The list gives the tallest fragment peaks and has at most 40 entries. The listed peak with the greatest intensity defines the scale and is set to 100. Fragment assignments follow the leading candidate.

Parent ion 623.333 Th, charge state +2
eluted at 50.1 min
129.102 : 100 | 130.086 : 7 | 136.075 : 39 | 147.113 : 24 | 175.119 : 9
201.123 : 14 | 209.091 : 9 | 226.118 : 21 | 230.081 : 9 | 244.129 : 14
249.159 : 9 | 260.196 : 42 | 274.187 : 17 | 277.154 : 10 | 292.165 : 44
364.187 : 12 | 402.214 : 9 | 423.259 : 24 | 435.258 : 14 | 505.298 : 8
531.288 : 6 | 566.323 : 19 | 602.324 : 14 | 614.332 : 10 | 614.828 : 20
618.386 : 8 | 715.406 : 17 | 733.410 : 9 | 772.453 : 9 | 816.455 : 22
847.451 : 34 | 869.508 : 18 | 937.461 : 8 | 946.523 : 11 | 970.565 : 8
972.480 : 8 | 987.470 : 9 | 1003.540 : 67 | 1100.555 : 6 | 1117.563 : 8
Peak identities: 175.119 = y1 +R, 274.187 = y2 +V, 531.288 = y4 +QE, 602.324 = y5 +A, 715.406 = y6 +L, 816.455 = y7 +T, 1117.563 = y10 +D[Dehydrated]GF, 226.118 = b2 +KD[Dehydrated], 972.480 = b9, 209.091 = b2-NH3, 614.332 = prec-H2O^2
Interpretation: KD[Dehydrated]GFTLAQEVR
Assignment confidence: fairly confident
PTMs: dehydration on D2
Elemental formula: C55H88N16O17
Intensity explained: 19%
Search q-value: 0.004
Observed mass: 1244.651 Da
Stretches of unproven order: G3-F4, Q8-E9

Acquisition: Protein cleavage by trypsin. These are HCD spectra acquired on Orbitrap Exploris 480.